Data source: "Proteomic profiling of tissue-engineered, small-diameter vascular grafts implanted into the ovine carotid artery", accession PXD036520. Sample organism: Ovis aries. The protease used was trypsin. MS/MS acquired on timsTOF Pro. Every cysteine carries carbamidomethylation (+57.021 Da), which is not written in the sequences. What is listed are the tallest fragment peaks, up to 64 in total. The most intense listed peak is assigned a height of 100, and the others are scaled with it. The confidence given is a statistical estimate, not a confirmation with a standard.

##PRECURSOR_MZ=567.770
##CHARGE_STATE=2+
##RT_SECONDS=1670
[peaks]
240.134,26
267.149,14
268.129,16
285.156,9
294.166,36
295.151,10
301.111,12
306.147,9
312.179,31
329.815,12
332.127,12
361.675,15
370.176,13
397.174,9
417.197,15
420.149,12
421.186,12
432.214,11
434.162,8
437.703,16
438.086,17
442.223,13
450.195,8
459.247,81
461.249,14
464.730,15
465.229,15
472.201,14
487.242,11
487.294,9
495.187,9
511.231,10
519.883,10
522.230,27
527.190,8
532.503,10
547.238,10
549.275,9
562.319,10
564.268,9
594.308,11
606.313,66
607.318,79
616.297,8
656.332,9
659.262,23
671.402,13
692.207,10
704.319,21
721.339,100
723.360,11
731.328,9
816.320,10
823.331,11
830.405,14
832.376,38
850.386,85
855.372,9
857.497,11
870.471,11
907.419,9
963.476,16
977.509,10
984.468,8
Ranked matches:
1) GNLEDFFHR (very strong)
Elemental formula: C51H71N15O15
Theoretical neutral mass: 1133.5254 Da
Backbone bonds with an ion: 6 of 8
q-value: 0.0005
Measured neutral mass: 1133.525 Da
Ions assigned:
  312.179 y2
  459.247 y3
  606.313 y4
  721.339 y5
  850.386 y6
  963.476 y7
  285.156 b3
  294.166 y2-H2O
  295.151 y2-NH3
  442.223 y3-NH3
  704.319 y5-NH3
  832.376 y6-H2O
  267.149 b3-H2O
  268.129 b3-NH3
  397.174 b4-NH3
  659.262 b6-NH3
  472.201 b8-NH3++